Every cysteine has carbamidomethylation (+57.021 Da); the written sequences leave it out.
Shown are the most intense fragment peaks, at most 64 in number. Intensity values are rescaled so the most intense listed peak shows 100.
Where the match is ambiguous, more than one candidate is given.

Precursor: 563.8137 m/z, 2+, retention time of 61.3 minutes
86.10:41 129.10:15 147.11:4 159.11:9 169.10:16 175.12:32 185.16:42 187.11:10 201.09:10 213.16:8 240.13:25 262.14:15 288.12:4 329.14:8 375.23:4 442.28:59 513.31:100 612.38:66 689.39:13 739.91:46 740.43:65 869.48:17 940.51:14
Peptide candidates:
1. VSAEQVAPVAR [confident, 99%]
Backbone bonds with an ion: 7 of 10; Species: Pseudomonas putida
What each peak is:
| m/z | ion |
|---|---|
| 513.31 | y5+ |
| 612.38 | y6+ |
| 740.43 | y7+ |
| 442.28 | y4+ |
| 175.12 | y1+ |
| 240.13 | b3-H2O+ |
| 869.48 | y8+ |
| 169.10 | b2-H2O+ |
| 940.51 | y9+ |
| 201.09 | internal AE |
| 187.11 | b2+ |
| 159.11 | a2+ |
| 329.14 | internal AEQ |
| 288.12 | internal SAE |

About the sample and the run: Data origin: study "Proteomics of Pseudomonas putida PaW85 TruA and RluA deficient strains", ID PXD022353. Source species: Pseudomonas putida KT2440. Experimental condition: strain: PaW85 (KT2440 isogenic); material: whole cells; genotype: wild type; medium: M9 glucose + casamino acids; time: mid-log phase. Proteins were digested with trypsin. MS used: LTQ Orbitrap XL.